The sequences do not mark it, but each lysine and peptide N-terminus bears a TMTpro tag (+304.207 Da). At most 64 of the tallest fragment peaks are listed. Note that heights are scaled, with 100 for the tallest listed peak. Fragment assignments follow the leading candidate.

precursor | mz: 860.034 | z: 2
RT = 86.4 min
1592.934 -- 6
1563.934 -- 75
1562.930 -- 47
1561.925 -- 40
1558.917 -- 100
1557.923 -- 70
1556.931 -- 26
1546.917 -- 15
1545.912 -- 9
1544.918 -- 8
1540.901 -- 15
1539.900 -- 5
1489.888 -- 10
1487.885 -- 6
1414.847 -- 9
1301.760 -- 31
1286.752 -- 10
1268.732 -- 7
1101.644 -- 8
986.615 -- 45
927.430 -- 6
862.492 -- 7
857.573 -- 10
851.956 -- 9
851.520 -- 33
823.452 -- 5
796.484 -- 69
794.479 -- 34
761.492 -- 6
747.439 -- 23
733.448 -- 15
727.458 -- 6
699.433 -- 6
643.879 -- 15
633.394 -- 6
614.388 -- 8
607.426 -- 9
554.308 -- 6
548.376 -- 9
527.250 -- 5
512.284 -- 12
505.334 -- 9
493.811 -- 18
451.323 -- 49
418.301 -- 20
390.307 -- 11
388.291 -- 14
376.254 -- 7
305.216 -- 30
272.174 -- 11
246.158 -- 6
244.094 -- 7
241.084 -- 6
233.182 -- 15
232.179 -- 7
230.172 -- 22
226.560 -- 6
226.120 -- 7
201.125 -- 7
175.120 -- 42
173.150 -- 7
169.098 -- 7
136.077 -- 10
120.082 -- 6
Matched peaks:
305.22: cleaved tag
390.31: a1
418.30: b1
451.32: y1
493.81: y5^2+
505.33: b2
607.43: y2
727.46: y3-17
733.45: b4
851.52: precursor-17^2+
857.57: y4
862.49: b5
986.62: y5
1101.64: y6
1268.73: b8
1301.76: y8
Best match: LSLDELHRK
Probability: 99%
Chemical formula: C64[13C]14H133N17[15N]4O21
Calculated monoisotopic mass: 1718.0336 Da
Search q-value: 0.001
Residues the ladder does not order: L6-H7

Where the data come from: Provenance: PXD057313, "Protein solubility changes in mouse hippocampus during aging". Sample organism: Mus musculus. Sample conditions: run type: fraction series; material: hippocampus; fraction: 7. Digested with trypsin. Fragment spectra were generated by HCD and measured on Orbitrap Exploris 480.